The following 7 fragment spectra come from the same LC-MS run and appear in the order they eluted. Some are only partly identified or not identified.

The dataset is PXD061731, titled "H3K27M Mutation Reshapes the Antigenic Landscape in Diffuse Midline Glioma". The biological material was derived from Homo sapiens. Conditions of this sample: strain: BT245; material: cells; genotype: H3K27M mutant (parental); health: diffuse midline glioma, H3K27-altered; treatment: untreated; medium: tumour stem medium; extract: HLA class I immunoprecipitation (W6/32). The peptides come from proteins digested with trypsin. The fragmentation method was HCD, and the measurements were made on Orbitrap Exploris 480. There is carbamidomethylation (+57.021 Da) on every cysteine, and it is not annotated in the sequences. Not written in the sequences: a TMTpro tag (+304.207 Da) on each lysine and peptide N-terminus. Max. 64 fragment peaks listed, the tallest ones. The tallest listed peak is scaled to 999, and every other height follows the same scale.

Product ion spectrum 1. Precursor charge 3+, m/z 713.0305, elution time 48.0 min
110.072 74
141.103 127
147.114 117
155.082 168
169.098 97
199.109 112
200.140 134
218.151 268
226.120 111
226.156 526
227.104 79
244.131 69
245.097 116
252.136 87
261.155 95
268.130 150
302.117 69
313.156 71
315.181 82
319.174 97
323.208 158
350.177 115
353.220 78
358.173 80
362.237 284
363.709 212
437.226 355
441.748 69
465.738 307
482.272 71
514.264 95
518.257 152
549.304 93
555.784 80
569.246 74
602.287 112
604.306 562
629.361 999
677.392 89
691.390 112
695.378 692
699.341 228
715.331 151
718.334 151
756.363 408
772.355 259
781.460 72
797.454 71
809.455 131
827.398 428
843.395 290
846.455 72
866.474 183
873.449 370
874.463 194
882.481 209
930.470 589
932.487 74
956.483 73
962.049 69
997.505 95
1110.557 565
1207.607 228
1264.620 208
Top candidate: GPP[+15.9949]GPM[+15.9949]GPP[+15.9949]GLAGPPGESGR (weak); else GPP[+15.9949]GP[+15.9949]MGPP[+15.9949]GLAGPPGESGR (very weak)
Same sequence; the site is what is uncertain.
Ions assigned (top candidate):
- int(GP), 155.082
- int(AGP), 226.120
- int(PM[+15.9949]), 245.097
- int(GPP), 252.136
- int(PP[+15.9949]G), 268.130
- int(GPM[+15.9949]), 302.117
- y3, 319.174
- y7²⁺, 350.177
- b1, 362.237
- y12²⁺, 555.784
- int(PP[+15.9949]GPM[+15.9949]G), 569.246
- y6, 602.287
- y13²⁺, 604.306
- b4, 629.361
- y7, 699.341
- y8, 756.363
- b6-CH4SO, 809.455
- y9, 827.398
- b7-CH4SO, 866.474
- b6, 873.449
- b6 isotope, 874.463
- b7, 930.470
- y11, 997.505
- y12, 1110.557
- y13, 1207.607
- y14, 1264.620

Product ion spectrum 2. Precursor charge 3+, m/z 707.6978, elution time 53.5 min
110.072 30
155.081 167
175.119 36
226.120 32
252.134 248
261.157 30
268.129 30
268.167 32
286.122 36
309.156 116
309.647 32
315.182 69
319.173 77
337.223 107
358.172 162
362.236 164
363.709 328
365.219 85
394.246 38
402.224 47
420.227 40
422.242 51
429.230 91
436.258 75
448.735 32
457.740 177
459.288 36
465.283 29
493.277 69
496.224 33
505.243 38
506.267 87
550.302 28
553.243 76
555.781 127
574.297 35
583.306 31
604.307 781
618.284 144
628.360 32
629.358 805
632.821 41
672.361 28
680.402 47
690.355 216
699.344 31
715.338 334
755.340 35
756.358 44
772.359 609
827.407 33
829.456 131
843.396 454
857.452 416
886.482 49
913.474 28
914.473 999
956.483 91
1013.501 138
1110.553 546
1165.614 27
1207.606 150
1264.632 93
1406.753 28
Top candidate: GPP[+15.9949]GPMGPPGLAGPP[+15.9949]GESGR (moderate)
Ions assigned:
- int(GP), 155.081
- y1, 175.119
- int(AGP), 226.120
- int(GPP), 252.134
- int(PP[+15.9949]G), 268.129
- int(PGL), 268.167
- int(GPM), 286.122
- int(GPPG), 309.156
- y6²⁺, 309.647
- y3, 319.173
- y7²⁺, 358.172
- b1, 362.236
- int(PPGL), 365.219
- int(PPGLA), 436.258
- b2, 459.288
- int(PPGLAG), 493.277
- int(PP[+15.9949]GPM), 496.224
- int(PP[+15.9949]GPMG), 553.243
- y12²⁺, 555.781
- y13²⁺, 604.307
- y6, 618.284
- b4, 629.358
- y14²⁺, 632.821
- y7, 715.338
- y8, 772.359
- a6, 829.456
- y9, 843.396
- b6, 857.452
- a7, 886.482
- b7, 914.473
- y10, 956.483
- y11, 1013.501
- y12, 1110.553
- y13, 1207.606
- y14, 1264.632
- b13, 1406.753

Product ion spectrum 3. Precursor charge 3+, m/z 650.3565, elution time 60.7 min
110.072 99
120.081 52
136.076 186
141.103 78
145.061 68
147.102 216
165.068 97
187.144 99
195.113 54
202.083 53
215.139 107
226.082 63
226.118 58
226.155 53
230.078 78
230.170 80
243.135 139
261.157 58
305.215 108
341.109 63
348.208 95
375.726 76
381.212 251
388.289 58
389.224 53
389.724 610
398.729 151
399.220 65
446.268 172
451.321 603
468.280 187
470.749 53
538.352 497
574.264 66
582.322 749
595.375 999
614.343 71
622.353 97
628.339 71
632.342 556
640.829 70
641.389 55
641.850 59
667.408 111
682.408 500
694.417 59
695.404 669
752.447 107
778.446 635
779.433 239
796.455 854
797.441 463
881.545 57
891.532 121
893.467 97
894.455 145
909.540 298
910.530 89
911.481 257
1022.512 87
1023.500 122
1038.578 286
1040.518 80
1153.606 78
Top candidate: YNLTLENN[+0.9840]SGSK (strong)
Molecular formula: C72[13C]14H139N17[15N]4O29; Matched intensity: 71%; Source protein: Titin (TTN, Q8WZ42)
Ions assigned:
- immonium Y, 136.076
- int(SG), 145.061
- int(LT-CO), 187.144
- int(NN[+0.9840]-CO), 202.083
- int(LT), 215.139
- int(NN[+0.9840]), 230.078
- int(LE), 243.135
- cleaved tag, 305.215
- y5²⁺, 399.220
- y1, 451.321
- b1, 468.280
- y2, 538.352
- b2, 582.322
- y3, 595.375
- a3, 667.408
- y4, 682.408
- b3, 695.404
- b4-H2O, 778.446
- b4-NH3, 779.433
- b4, 796.455
- y5, 797.441
- a5, 881.545
- b5-H2O, 891.532
- y6-H2O, 893.467
- y6-NH3, 894.455
- b5, 909.540
- b5 isotope, 910.530
- y6, 911.481
- y7-H2O, 1022.512
- y7-NH3, 1023.500
- b6, 1038.578
- y7, 1040.518
- y8, 1153.606

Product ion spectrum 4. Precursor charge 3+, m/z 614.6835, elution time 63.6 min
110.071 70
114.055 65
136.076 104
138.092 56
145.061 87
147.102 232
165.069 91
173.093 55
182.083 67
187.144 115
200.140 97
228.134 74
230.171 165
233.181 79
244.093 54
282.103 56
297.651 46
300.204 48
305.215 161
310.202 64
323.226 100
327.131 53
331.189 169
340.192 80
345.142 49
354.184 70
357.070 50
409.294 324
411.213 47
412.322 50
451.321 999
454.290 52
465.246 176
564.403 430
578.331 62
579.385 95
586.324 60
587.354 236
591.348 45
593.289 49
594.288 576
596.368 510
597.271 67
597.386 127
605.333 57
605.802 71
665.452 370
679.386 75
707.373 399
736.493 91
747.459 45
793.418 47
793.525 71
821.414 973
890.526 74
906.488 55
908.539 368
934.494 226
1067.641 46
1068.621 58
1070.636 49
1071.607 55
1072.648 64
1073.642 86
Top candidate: CEININ[+0.9840]GATLK (strong)
Molecular formula: C67[13C]14H138N16[15N]4O25S; Matched intensity: 55%; Source protein: Fibrillin-1 (FBN1, P35555)
Ions assigned:
- int(AT), 173.093
- int(IN-CO), 200.140
- int(IN), 228.134
- int(N[+0.9840]GA), 244.093
- cleaved tag, 305.215
- int(N[+0.9840]GAT), 345.142
- y1, 451.321
- b1, 465.246
- y2, 564.403
- b2, 594.288
- y3, 665.452
- b3, 707.373
- y4, 736.493
- a4, 793.418
- b4, 821.414
- y6-H2O, 890.526
- y6, 908.539
- b5, 934.494

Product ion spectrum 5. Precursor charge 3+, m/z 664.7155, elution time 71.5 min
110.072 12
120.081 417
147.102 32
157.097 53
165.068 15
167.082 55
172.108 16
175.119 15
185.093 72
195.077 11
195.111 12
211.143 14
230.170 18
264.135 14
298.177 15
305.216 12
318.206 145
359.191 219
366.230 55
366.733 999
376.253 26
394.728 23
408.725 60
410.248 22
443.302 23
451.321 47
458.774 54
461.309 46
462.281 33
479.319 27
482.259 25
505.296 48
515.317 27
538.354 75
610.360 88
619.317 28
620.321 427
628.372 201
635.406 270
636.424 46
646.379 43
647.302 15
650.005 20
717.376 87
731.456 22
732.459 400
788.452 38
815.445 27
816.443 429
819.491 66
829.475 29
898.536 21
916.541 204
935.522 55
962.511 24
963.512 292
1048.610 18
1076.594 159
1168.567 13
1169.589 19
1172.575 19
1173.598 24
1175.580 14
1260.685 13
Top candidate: AEDPVFLPSPPSK (very strong)
Molecular formula: C80[13C]14H148N16[15N]4O26; Matched intensity: 78%; Source protein: Titin (TTN, Q8WZ42)
Ions assigned:
- immonium F, 120.081
- int(PS-CO), 157.097
- int(PS-H2O), 167.082
- int(PS), 185.093
- int(PP), 195.111
- int(LP), 211.143
- int(LPS), 298.177
- cleaved tag, 305.216
- y3²⁺, 318.206
- y4²⁺, 366.733
- b1, 376.253
- y5²⁺, 410.248
- y1, 451.321
- y6²⁺, 458.774
- b2, 505.296
- y7²⁺, 515.317
- y2, 538.354
- b3, 620.321
- y3, 635.406
- b4, 717.376
- y4, 732.459
- a5, 788.452
- b5, 816.443
- y5, 819.491
- y6-H2O, 898.536
- y6, 916.541
- a6, 935.522
- b6, 963.512
- a7, 1048.610
- b7, 1076.594
- b9, 1260.685

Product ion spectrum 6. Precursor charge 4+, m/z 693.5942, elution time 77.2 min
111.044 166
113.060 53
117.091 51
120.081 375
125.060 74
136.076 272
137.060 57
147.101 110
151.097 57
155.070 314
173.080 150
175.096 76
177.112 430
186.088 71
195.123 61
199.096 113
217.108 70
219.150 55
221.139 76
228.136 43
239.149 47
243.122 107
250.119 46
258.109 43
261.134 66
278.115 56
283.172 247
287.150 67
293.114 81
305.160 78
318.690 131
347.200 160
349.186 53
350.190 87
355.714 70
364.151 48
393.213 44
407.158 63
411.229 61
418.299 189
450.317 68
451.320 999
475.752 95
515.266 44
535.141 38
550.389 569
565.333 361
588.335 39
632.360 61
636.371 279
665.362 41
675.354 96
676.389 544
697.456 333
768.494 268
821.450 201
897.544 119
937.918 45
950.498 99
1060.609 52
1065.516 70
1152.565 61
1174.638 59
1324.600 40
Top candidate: LM[+15.9949]AGQEDSN[+0.9840]GCINYEAFVK (very strong)
Molecular formula: C107[13C]14H189N25[15N]4O40S2; Matched intensity: 53%
Ions assigned:
- immonium F, 120.081
- immonium Y, 136.076
- int(GQ), 186.088
- int(IN), 228.136
- int(NY-CO), 250.119
- int(QE), 258.109
- int(NY), 278.115
- int(YE), 293.114
- int(YEA), 364.151
- int(NYE), 407.158
- b1, 418.299
- y1, 451.320
- y2, 550.389
- b2, 565.333
- b3, 636.371
- y3, 697.456
- y4, 768.494
- b5, 821.450
- y5, 897.544
- b6, 950.498
- y6, 1060.609
- b7, 1065.516
- b8, 1152.565
- y7, 1174.638
- b10, 1324.600

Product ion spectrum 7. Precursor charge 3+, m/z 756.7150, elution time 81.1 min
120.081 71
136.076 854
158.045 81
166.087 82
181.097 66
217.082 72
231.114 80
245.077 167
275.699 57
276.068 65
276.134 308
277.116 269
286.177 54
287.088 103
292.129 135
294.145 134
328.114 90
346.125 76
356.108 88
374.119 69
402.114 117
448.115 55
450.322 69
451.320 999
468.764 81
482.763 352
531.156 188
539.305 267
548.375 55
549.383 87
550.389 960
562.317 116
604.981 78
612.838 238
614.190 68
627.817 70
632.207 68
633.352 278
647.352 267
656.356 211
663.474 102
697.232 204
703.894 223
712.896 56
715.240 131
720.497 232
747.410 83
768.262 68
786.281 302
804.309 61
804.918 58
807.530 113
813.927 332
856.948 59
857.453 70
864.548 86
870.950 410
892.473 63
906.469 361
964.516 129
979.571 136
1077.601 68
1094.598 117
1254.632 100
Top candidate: QEAPPHIFSISDNAYQF (very strong)
Molecular formula: C98[13C]7H151N23[15N]2O31; Matched intensity: 48%
Ions assigned:
- immonium F, 120.081
- immonium Y, 136.076
- y1, 166.087
- y2-H2O, 276.134
- y2-NH3, 277.116
- int(YQ), 292.129
- y2, 294.145
- b6²⁺, 482.763
- b7²⁺, 539.305
- b2, 562.317
- b8²⁺, 612.838
- b3, 633.352
- b9-H2O²⁺, 647.352
- b9²⁺, 656.356
- b10-H2O²⁺, 703.894
- b10²⁺, 712.896
- b11-H2O²⁺, 747.410
- b12-H2O²⁺, 804.918
- b12²⁺, 813.927
- b13²⁺, 870.950
- b14²⁺, 906.469
- b6, 964.516
- b7, 1077.601